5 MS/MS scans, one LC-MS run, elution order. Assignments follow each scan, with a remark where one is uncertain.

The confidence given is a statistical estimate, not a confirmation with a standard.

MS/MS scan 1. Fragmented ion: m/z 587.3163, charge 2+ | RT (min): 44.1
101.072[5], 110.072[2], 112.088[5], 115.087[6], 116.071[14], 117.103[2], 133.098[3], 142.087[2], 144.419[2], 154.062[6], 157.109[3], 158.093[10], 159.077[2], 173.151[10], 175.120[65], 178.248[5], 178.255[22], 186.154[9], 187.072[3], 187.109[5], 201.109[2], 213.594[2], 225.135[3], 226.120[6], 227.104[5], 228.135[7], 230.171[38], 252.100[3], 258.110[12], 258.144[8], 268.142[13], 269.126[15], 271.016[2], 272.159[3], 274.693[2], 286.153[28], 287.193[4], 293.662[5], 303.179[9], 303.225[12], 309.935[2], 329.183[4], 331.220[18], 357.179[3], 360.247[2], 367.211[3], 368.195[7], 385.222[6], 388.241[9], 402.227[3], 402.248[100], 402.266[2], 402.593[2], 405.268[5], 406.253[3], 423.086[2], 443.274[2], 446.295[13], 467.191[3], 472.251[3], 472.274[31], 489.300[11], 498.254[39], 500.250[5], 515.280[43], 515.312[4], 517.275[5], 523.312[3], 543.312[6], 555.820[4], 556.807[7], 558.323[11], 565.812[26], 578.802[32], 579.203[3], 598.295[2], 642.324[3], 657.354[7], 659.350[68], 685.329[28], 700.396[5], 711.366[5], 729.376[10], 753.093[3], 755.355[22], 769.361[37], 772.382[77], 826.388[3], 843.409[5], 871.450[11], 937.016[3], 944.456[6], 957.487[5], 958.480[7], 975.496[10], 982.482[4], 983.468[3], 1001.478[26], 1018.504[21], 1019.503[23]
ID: unidentified
Observed mass: 1172.618 Da

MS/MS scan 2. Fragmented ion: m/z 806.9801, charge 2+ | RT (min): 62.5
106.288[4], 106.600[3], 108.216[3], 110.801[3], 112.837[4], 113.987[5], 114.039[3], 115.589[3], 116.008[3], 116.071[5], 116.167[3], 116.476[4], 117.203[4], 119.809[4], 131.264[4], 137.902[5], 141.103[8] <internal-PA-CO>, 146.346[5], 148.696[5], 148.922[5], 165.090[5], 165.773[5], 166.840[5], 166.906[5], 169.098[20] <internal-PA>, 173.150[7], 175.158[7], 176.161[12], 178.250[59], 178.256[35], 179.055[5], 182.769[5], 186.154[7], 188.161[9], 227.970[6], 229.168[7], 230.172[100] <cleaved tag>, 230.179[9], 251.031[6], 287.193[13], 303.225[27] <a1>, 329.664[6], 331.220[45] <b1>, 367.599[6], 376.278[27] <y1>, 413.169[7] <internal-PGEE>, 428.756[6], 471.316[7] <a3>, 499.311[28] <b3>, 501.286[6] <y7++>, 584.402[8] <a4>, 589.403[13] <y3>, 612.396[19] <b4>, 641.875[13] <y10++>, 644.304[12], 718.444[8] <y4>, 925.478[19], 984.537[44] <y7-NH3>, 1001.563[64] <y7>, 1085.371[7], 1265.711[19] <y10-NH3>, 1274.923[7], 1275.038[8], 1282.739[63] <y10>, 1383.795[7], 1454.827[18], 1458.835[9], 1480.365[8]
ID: (tmt)-TPAIPGEEGRK(tmt) [75%]
Observed mass: 1611.946 Da

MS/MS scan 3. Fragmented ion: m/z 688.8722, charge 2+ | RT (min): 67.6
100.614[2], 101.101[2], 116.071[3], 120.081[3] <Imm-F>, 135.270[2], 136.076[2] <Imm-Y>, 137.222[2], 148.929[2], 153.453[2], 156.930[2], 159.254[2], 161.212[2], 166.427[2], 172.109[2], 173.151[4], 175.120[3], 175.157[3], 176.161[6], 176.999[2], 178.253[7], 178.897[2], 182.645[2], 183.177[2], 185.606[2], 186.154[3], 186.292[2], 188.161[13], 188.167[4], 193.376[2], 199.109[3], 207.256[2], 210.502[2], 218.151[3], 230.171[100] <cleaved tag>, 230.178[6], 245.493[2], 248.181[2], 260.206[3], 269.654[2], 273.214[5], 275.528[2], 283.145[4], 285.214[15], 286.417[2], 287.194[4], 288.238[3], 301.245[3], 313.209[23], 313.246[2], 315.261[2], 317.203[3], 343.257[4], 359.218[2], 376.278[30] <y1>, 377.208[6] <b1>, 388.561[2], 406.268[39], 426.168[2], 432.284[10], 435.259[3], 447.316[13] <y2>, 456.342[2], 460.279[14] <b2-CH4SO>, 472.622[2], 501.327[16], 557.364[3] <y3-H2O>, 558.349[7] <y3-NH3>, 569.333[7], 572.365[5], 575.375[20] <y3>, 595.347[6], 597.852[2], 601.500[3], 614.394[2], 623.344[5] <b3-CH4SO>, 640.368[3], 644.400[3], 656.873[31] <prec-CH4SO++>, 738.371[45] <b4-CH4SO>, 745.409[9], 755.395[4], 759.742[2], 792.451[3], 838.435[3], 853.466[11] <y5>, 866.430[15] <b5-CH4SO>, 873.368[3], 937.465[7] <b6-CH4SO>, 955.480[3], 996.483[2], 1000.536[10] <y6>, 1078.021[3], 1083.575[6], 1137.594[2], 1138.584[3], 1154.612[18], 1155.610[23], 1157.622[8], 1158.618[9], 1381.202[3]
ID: (tmt)-M(ox)FYDQAK(tmt) [70%]
Observed mass: 1375.730 Da

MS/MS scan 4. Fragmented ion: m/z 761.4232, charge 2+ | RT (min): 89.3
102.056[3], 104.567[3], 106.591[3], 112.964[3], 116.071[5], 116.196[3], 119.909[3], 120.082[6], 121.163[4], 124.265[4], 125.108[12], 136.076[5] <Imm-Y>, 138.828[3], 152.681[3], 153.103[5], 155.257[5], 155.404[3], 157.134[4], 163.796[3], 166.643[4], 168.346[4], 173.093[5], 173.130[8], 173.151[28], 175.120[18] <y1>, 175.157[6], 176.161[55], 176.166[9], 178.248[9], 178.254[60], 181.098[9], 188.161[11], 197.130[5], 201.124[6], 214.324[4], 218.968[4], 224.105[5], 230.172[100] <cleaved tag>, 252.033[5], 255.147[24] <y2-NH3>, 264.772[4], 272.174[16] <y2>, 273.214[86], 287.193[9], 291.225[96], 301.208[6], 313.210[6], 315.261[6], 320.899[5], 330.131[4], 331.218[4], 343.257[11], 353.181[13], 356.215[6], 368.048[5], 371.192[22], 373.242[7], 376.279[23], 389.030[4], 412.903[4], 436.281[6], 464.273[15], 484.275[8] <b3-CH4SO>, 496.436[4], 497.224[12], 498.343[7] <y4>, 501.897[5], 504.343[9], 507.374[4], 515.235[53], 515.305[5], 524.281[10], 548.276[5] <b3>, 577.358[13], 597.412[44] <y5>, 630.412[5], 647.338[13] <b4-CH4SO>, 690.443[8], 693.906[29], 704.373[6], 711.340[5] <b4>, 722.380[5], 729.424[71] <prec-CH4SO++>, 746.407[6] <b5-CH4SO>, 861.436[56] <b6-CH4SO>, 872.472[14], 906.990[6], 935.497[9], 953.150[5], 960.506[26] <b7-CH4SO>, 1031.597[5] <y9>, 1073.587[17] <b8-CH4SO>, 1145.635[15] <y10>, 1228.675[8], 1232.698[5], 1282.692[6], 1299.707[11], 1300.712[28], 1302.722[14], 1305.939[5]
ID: (tmt)-M(ox)NGYVDVIIPR [90%]
Mods: a TMT 6/10/11-plex tag on the N-terminus and oxidation on M1 | Backbone bonds with an ion: 8 of 10 | From protein: Gamma-glutamyl phosphate reductase (proA, B8FUB6) | Species: Desulfitobacterium hafniense | Observed mass: 1520.832 Da

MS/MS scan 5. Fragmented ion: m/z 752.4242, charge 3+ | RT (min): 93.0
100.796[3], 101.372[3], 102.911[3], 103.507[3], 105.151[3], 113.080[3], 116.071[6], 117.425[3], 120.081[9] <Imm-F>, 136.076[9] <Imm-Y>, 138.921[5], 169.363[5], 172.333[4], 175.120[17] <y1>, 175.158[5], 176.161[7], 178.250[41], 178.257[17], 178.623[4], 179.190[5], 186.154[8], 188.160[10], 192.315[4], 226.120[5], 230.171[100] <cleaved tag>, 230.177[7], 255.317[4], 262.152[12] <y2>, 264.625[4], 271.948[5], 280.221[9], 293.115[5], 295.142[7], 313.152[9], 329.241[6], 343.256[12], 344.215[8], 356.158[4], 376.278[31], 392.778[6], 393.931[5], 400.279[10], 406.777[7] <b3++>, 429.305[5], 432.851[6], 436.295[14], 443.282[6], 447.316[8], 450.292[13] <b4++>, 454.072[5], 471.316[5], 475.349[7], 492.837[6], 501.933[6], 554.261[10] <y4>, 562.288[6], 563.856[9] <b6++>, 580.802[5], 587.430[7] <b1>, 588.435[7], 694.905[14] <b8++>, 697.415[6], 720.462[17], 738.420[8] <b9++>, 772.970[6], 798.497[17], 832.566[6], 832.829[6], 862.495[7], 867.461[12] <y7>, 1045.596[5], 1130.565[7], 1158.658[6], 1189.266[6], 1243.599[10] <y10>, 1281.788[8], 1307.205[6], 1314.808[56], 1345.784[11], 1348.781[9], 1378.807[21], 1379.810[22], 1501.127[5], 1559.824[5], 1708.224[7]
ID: (tmt)-K(tmt)PQSINFDSIIYESR [98%]
Mods: a TMT 6/10/11-plex tag on the N-terminus and a TMT 6/10/11-plex tag on K1 | Backbone bonds with an ion: 10 of 14 | From protein: HTH-type transcriptional regulatory protein TyrR (Dhaf_1326, B8G264) | Species: Desulfitobacterium hafniense | Observed mass: 2254.251 Da

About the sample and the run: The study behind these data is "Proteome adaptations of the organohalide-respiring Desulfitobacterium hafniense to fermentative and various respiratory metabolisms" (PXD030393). The origin of the sample is Desulfitobacterium hafniense DCB-2. Cell pellets sonicated, SDS-solubilised, FASP digestion with Lys-C/trypsin, TMT10plex labelling, pooled, OFF-Gel fractionation into 12 fractions; nano RP C18 LC on Orbitrap Fusion Lumos, top-speed DDA with HCD. Sample conditions: strain: DCB-2; material: cells; extract: OFF-Gel peptide fraction; fraction: 07. The proteins were cleaved with trypsin. Spectra from Orbitrap Fusion Lumos, fragmentation method HCD.